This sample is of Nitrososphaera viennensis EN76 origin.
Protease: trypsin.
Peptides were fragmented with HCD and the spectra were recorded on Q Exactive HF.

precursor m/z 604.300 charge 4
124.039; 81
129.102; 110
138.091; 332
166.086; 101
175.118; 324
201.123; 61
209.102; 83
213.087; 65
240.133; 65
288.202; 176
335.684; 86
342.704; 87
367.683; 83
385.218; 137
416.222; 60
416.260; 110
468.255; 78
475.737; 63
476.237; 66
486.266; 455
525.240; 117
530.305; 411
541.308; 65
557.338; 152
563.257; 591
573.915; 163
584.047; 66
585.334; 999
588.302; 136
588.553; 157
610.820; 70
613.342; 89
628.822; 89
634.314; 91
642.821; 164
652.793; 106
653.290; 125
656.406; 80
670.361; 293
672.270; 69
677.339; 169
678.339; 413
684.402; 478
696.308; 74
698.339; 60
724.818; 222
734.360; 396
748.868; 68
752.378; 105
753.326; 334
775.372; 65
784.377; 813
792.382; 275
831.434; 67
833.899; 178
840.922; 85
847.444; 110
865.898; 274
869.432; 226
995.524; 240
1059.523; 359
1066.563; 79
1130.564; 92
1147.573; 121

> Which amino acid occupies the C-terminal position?
It is arginine (R).

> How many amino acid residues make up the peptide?
Number of residues: 21.

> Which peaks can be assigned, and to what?
175.118 y1 | 201.123 internal-TV | 209.102 internal-HA | 213.087 internal-PD | 288.202 y2 | 335.684 y6-CH4SO 2+ | 342.704 b6 2+ | 367.683 y6 2+ | 385.218 b3 | 416.222 b7 2+ | 416.260 y3 | 468.255 b4-H2O | 486.266 b4 | 530.305 y4 | 557.338 a5 | 585.334 b5 | 588.302 precursor-CH4SO 4+ | 588.553 precursor-CH4SO 4+ isotope | 613.342 y5-CH4SO | 634.314 y11 2+ | 642.821 b11 2+ | 656.406 a6 | 670.361 y6-CH4SO | 677.339 y5 | 678.339 b12 2+ | 684.402 b6 | 698.339 y12 2+ | 734.360 y6 | 748.868 y13 2+ | 775.372 b14-H2O 2+ | 784.377 b14 2+ | 792.382 y14 2+ | 831.434 b7 | 833.899 y15-CH4SO 2+ | 840.922 b15 2+ | 847.444 y7 | 865.898 y15 2+ | 869.432 b16 2+ | 995.524 y9-CH4SO | 1059.523 y9 | 1066.563 y10-CH4SO | 1130.564 y10 | 1147.573 b10

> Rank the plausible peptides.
{"RIDTVVM[+15.9949]STQHAPDIGM[+15.9949]NQLR": 0.99}

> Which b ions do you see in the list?
b3, b4, b5, b6, b7, b10, b11, b12, b14, b15 and b16.

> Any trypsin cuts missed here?
Cleavage was missed after R1, for a total of 1.